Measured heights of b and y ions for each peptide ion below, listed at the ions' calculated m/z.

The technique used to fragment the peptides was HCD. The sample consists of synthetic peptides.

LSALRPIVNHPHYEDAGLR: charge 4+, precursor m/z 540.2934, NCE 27
175.119 = 1 (y1)
201.123 = 8 (b2)
272.160 = 1 (b3)
319.703 = 1 (b6^2+)
345.224 = 1 (y3)
398.860 = 1 (y10^3+)
412.201 = 1 (y7^2+)
416.262 = 4 (y4)
445.926 = 1 (b12^3+)
480.730 = 1 (y8^2+)
529.257 = 13 (y9^2+)
531.289 = 3 (y5)
539.943 = 6 (y14^3+)
543.295 = 2 (b14^3+)
551.330 = 1 (b10^2+)
581.637 = 1 (b15^3+)
591.976 = 1 (y15^3+)
597.786 = 1 (y10^2+)
629.671 = 6 (y16^3+)
653.350 = 47 (y17^3+)
654.808 = 1 (y11^2+)
660.331 = 2 (y6)
668.386 = 2 (b12^2+)
682.361 = 100 (y18^3+)
704.342 = 1 (y12^2+)
760.884 = 1 (y13^2+)
809.410 = 2 (y14^2+)
823.394 = 3 (y7)
935.982 = 1 (b17^2+)
960.453 = 1 (y8)
964.594 = 1 (b9)
1057.506 = 2 (y9)

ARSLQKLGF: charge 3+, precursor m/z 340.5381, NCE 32
166.086 = 37 (y1)
223.108 = 17 (y2)
228.146 = 59 (b2)
315.178 = 100 (b3)
353.218 = 31 (y6^2+)
428.262 = 41 (b4)
464.287 = 29 (y4)
556.320 = 24 (b5)

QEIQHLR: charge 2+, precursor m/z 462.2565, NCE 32
175.119 = 58 (y1)
258.108 = 23 (b2)
277.164 = 7 (y4^2+)
288.203 = 42 (y2)
333.706 = 18 (y5^2+)
371.193 = 8 (b3)
398.227 = 3 (y6^2+)
425.262 = 100 (y3)
553.320 = 92 (y4)
636.310 = 2 (b5)
666.405 = 96 (y5)
795.447 = 17 (y6)

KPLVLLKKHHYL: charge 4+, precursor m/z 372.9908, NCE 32
132.102 = 72 (y1)
226.155 = 27 (b2)
295.165 = 26 (y2)
339.239 = 100 (b3)
413.240 = 48 (y6^2+)
432.224 = 61 (y3)
438.307 = 30 (b4)
469.782 = 53 (y7^2+)
526.324 = 27 (y8^2+)
569.283 = 33 (y4)
575.858 = 36 (y9^2+)
697.378 = 20 (y5)
825.473 = 40 (y6)
938.557 = 22 (y7)

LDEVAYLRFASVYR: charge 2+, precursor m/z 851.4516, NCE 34
175.119 = 28 (y1)
229.118 = 23 (b2)
338.182 = 4 (y2)
358.161 = 26 (b3)
437.251 = 2 (y3)
449.748 = 1 (y7^2+)
457.229 = 5 (b4)
506.290 = 2 (y8^2+)
524.283 = 4 (y4)
528.266 = 3 (b5)
587.822 = 4 (y9^2+)
595.320 = 5 (y5)
623.341 = 4 (y10^2+)
672.875 = 23 (y11^2+)
691.330 = 2 (b6)
737.396 = 100 (y12^2+)
742.388 = 12 (y6)
794.910 = 3 (y13^2+)
898.489 = 1 (y7)
960.515 = 3 (b8)
1011.573 = 1 (y8)
1107.583 = 1 (b9)
1174.637 = 1 (y9)
1178.620 = 2 (b10)
1245.674 = 1 (y10)
1265.652 = 4 (b11)
1364.721 = 6 (b12)
1527.784 = 7 (b13)

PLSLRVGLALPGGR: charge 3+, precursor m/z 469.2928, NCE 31
175.119 = 3 (y1)
193.611 = 11 (y4^2+)
211.144 = 7 (b2)
232.140 = 1 (y2)
250.153 = 1 (y5^2+)
284.184 = 1 (b5^2+)
289.162 = 4 (y3)
298.176 = 1 (b3)
362.229 = 2 (b7^2+)
386.215 = 39 (y4)
418.771 = 3 (b8^2+)
454.290 = 7 (b9^2+)
499.299 = 4 (y5)
510.832 = 1 (b10^2+)
554.851 = 5 (y11^2+)
567.361 = 1 (b5)
570.336 = 5 (y6)
598.367 = 100 (y12^2+)
654.909 = 68 (y13^2+)
666.430 = 1 (b6)
683.420 = 1 (y7)
723.451 = 2 (b7)
740.441 = 3 (y8)
836.535 = 2 (b8)
839.510 = 2 (y9)
907.572 = 13 (b9)
1020.656 = 2 (b10)

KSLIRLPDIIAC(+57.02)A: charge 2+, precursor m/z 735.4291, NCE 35
216.134 = 3 (b2)
250.086 = 100 (y2)
321.123 = 20 (y3)
329.218 = 2 (b3)
356.247 = 1 (b6^2+)
404.774 = 1 (b7^2+)
434.207 = 2 (y4)
442.302 = 2 (b4)
462.287 = 60 (b8^2+)
518.829 = 47 (b9^2+)
547.291 = 1 (y5)
575.371 = 20 (b10^2+)
598.404 = 10 (b5)
610.890 = 11 (b11^2+)
690.905 = 2 (b12^2+)
711.488 = 7 (b6)
759.371 = 1 (y7)
808.540 = 1 (b7)
872.455 = 1 (y8)
923.567 = 44 (b8)
1028.556 = 3 (y9)
1036.651 = 35 (b9)
1141.640 = 3 (y10)
1149.735 = 18 (b10)
1220.772 = 16 (b11)
1254.724 = 2 (y11)
1341.756 = 1 (y12)

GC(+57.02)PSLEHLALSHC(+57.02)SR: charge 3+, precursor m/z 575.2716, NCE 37
175.119 = 34 (y1)
218.059 = 29 (b2)
280.124 = 8 (y4^2+)
422.182 = 14 (y3)
540.772 = 23 (y9^2+)
559.241 = 13 (y4)
646.273 = 44 (y5)
705.351 = 10 (y12^2+)
753.878 = 13 (y13^2+)
759.357 = 37 (y6)
830.394 = 100 (y7)
943.478 = 56 (y8)
1080.537 = 26 (y9)
1209.579 = 7 (y10)

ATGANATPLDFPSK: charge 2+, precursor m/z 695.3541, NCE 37
147.113 = 10 (y1)
173.092 = 15 (b2)
230.114 = 21 (b3)
234.145 = 19 (y2)
301.151 = 7 (b4)
331.198 = 100 (y3)
402.219 = 4 (y7^2+)
415.194 = 11 (b5)
478.266 = 60 (y4)
486.231 = 4 (b6)
488.261 = 1 (y9^2+)
587.278 = 2 (b7)
593.293 = 16 (y5)
706.377 = 6 (y6)
803.430 = 77 (y7)
904.477 = 22 (y8)
975.515 = 10 (y9)
1089.557 = 7 (y10)
1160.595 = 2 (y11)
1217.616 = 3 (y12)

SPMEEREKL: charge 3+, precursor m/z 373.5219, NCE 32
132.102 = 47 (y1)
185.092 = 18 (b2)
260.197 = 15 (y2)
402.217 = 10 (y6^2+)
467.737 = 40 (y7^2+)
516.263 = 9 (y8^2+)
545.341 = 14 (y4)
674.383 = 54 (y5)
803.426 = 100 (y6)
934.466 = 48 (y7)

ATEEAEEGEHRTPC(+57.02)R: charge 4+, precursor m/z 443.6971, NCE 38
173.092 = 44 (b2)
175.119 = 33 (y1)
335.150 = 14 (y2)
413.709 = 56 (y6^2+)
432.202 = 21 (y3)
506.741 = 100 (y8^2+)
533.250 = 28 (y4)
571.262 = 63 (y9^2+)
635.783 = 57 (y10^2+)
671.302 = 82 (y11^2+)
735.823 = 36 (y12^2+)

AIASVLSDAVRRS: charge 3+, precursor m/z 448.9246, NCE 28
106.050 = 1 (y1)
185.128 = 11 (b2)
256.166 = 2 (b3)
262.151 = 1 (y2)
294.682 = 4 (y5^2+)
343.198 = 1 (b4)
352.196 = 1 (y6^2+)
395.712 = 2 (y7^2+)
442.266 = 1 (b5)
452.254 = 7 (y8^2+)
501.788 = 6 (y9^2+)
545.304 = 22 (y10^2+)
580.823 = 100 (y11^2+)
588.358 = 1 (y5)
637.365 = 2 (y12^2+)
703.385 = 1 (y6)
790.417 = 1 (y7)
903.501 = 1 (y8)

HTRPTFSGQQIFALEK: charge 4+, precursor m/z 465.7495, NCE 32
147.113 = 13 (y1)
198.111 = 1 (b3^2+)
230.642 = 1 (y4^2+)
239.114 = 5 (b2)
276.155 = 22 (y2)
297.161 = 1 (b5^2+)
304.176 = 8 (y5^2+)
338.170 = 4 (b9^3+)
360.718 = 1 (y6^2+)
370.696 = 5 (b6^2+)
380.856 = 2 (b10^3+)
389.239 = 27 (y3)
395.215 = 5 (b3)
414.212 = 21 (b7^2+)
418.551 = 1 (b11^3+)
442.722 = 72 (b8^2+)
460.277 = 40 (y4)
506.752 = 92 (b9^2+)
570.781 = 68 (b10^2+)
593.315 = 1 (b5)
607.345 = 100 (y5)
627.323 = 4 (b11^2+)
700.857 = 1 (b12^2+)
720.429 = 19 (y6)
740.384 = 4 (b6)
827.416 = 3 (b7)
848.488 = 3 (y7)
857.439 = 1 (b15^2+)
884.437 = 10 (b8)
1012.496 = 12 (b9)
1140.554 = 1 (b10)

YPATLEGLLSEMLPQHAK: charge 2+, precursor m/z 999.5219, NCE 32
218.150 = 4 (y2)
261.123 = 17 (b2)
332.160 = 12 (b3)
355.209 = 15 (y3)
433.208 = 13 (b4)
546.292 = 12 (b5)
580.320 = 100 (y5)
675.335 = 17 (b6)
693.404 = 15 (y6)
732.356 = 9 (b7)
783.421 = 2 (y14^2+)
824.445 = 15 (y7)
833.945 = 7 (y15^2+)
845.440 = 16 (b8)
869.464 = 3 (y16^2+)
890.951 = 7 (b16^2+)
917.990 = 11 (y17^2+)
926.469 = 8 (b17^2+)
953.487 = 13 (y8)
958.524 = 9 (b9)
1040.519 = 47 (y9)
1153.603 = 40 (y10)
1266.688 = 7 (y11)
1305.640 = 3 (b12)
1323.709 = 36 (y12)
1418.724 = 7 (b13)
1452.752 = 24 (y13)
1565.836 = 4 (y14)